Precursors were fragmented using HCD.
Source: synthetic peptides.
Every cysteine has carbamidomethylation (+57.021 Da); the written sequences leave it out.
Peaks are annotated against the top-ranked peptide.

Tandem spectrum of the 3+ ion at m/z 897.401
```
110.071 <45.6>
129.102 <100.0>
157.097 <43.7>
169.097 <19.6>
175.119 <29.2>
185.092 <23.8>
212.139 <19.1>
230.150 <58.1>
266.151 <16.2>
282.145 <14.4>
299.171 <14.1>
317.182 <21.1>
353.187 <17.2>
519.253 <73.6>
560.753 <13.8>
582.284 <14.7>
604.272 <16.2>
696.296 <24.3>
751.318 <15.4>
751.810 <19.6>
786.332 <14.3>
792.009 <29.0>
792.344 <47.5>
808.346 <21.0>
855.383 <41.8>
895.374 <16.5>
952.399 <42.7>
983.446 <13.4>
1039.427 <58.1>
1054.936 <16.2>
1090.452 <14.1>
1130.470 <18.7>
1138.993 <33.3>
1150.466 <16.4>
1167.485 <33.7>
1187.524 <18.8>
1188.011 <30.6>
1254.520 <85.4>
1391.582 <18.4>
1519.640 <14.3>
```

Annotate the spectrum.
y1+ +R = 175.12, y4+ +NTE = 519.25, y7+ +SSD = 808.35, y8+ +S = 895.37, y9+ +G = 952.40, y10+ +S = 1039.43, y11+ +Q = 1167.49, y12+ +S = 1254.52, y13+ +H = 1391.58, y13++ = 696.30, y14+ +Q = 1519.64, y21++ = 1054.94, y22++ +A = 1090.45, y23++ +P = 1138.99, y24++ +P = 1187.52, y24+++ = 792.01, b2+ +TK = 230.15, b3+ +S = 317.18, y11-NH3+ = 1150.47, y14-H2O++ = 751.32, y14-NH3++ = 751.81, y23-NH3++ = 1130.47, b2-H2O+ = 212.14, b3-H2O+ = 299.17, internal-SP-CO = 157.10, internal-PA = 169.10, internal-SP = 185.09, internal-PPA = 266.15, internal-SPP = 282.15, immonium H = 110.07, y24+++ M+1 = 792.34

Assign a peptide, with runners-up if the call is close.
TKSPPASSAASADQHSQSGSSSDNTER (99%)